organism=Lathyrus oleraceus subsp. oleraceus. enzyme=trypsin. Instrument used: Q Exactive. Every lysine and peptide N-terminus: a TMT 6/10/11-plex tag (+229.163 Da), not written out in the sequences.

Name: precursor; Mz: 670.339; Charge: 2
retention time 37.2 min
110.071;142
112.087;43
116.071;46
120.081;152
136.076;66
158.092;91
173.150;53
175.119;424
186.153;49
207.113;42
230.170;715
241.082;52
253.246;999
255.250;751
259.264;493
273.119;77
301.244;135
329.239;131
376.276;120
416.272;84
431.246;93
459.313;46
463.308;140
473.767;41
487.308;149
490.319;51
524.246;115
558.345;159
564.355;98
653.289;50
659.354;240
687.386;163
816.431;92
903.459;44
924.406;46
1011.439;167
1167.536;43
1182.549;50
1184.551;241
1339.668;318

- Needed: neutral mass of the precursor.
  1338.663 Da, i.e. (m/z − 1.00728) × 2.

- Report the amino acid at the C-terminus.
  R, arginine.

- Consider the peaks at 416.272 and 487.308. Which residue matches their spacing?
  That is a gap of 71.036, so it matches alanine (A) (residue mass 71.037).

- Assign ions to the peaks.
  imm R-NH3 at 112.087, imm F at 120.081, y1-NH3+ at 158.092, y1+ at 175.119, intact tag at 230.170, y2-NH3+ at 273.119, a1+ at 301.244, b1+ at 329.239, b2+ at 416.272, a3+ at 459.313, b3+ at 487.308, y4+ at 524.246, b4+ at 558.345, y5+ at 653.289, b5+ at 687.386, b6+ at 816.431, b7+ at 903.459, y8+ at 924.406, y9+ at 1011.439, parent+ at 1339.668

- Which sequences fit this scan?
    VSAAEESFDR: 99%

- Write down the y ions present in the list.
  y1, y4, y5, y8 and y9.

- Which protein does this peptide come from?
  Coatomer subunit epsilon (KIW84_014512, A0A9D5BNB9, Pisum sativum), residues 274 to 283.